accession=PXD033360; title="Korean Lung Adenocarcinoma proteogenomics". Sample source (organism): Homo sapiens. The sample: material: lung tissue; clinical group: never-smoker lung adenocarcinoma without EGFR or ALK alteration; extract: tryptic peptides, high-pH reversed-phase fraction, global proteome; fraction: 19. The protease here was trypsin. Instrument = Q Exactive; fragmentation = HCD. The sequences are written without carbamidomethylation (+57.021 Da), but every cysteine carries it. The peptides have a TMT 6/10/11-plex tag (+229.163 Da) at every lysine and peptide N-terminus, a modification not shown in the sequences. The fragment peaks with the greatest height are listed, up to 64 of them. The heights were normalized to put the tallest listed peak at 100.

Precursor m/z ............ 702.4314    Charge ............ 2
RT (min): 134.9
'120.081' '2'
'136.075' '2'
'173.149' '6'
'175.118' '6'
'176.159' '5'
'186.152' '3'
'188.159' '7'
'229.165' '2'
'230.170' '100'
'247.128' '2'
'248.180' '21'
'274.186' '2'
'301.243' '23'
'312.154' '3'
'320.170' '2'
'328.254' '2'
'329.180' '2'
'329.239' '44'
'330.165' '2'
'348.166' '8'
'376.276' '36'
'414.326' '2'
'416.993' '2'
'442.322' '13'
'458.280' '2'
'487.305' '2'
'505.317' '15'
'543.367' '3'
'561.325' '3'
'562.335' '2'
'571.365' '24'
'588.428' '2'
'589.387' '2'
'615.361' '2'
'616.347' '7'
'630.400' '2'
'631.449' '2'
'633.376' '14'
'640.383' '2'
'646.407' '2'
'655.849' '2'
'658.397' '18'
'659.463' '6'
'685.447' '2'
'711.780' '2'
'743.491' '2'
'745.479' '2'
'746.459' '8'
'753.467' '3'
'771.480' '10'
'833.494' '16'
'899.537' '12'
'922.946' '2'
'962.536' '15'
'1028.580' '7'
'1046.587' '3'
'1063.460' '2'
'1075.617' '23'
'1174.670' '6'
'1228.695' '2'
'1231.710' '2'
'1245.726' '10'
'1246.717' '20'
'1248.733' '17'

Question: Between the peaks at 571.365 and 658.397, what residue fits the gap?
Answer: They sit 87.032 apart, and that matches serine (S) (residue mass 87.032).

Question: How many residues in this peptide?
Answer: Its length is 8 residues.

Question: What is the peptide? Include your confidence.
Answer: VIESLQEK
Estimated confidence: 99%

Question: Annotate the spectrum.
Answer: 230.170 = whole tag; 329.239 = b1+; 376.276 = y1+; 571.365 = b3+; 1075.617 = y7+; 301.243 = a1+; 658.397 = b4+; 833.494 = y5+; 505.317 = y2+; 962.536 = y6+; 633.376 = y3+; 442.322 = b2+; 899.537 = b6+; 771.480 = b5+; 746.459 = y4+; 1028.580 = b7+; 616.347 = y3-NH3+; 753.467 = b5-H2O+; 312.154 = int(IES-H2O); 543.367 = a3+; 615.361 = y3-H2O+; 640.383 = b4-H2O+; 630.400 = a4+; 329.180 = int(SLQ); 330.165 = int(IES); 487.305 = y2-H2O+; 414.326 = a2+

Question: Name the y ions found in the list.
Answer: y1, y2, y3, y4, y5, y6 and y7.

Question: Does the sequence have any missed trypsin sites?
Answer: Missed cleavages: none.

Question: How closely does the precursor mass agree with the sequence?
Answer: Calculation gives m/z 702.4291, hence an error of +3.2 ppm.

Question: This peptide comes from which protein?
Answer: Junctional cadherin 5-associated protein (JCAD, Q9P266), residues 1239 to 1246.